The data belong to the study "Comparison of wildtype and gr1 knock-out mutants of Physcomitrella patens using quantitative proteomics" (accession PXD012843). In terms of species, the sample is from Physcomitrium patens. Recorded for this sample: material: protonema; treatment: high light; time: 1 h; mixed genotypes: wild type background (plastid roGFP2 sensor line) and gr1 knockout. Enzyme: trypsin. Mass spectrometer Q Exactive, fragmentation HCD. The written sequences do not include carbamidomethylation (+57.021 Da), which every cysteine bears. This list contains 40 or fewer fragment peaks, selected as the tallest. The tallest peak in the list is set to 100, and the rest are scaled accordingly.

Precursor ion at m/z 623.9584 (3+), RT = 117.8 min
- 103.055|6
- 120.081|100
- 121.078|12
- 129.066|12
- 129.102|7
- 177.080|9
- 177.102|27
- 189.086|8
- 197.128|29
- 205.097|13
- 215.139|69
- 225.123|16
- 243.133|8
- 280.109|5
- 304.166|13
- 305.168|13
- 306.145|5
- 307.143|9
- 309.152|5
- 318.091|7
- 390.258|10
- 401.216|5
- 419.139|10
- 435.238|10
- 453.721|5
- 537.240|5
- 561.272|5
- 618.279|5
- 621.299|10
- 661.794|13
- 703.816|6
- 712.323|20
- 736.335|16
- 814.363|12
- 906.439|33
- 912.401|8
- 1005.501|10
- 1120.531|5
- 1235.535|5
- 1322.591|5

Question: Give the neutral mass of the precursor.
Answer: 1868.853 Da [(m/z − 1.00728) × 3].

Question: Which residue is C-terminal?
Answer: Lysine (K)

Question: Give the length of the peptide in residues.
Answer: 17 residues long.

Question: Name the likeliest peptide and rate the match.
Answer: EIGFTSDDVGLDADKCK (confident)

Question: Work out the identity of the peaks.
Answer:
307.143 → y2
435.238 → y3
621.299 → y5
736.335 → y6
906.439 → y8
453.721 → y8²⁺
1005.501 → y9
1120.531 → y10
1235.535 → y11
618.279 → y11²⁺
1322.591 → y12
661.794 → y12²⁺
712.323 → y13²⁺
814.363 → y15²⁺
243.133 → b2
129.102 → y1-H2O
703.816 → y13-NH3²⁺
225.123 → b2-H2O
215.139 → a2
177.102 → internal GF-CO
189.086 → internal TS
205.097 → internal GF
306.145 → internal GFT
318.091 → internal SDD
419.139 → internal TSDD
120.081 → Imm-F

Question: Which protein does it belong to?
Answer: S-adenosylmethionine synthase (PHYPA_027064, A0A2K1INA6), residues 83 to 99 (other genes whose proteins hold it: 2).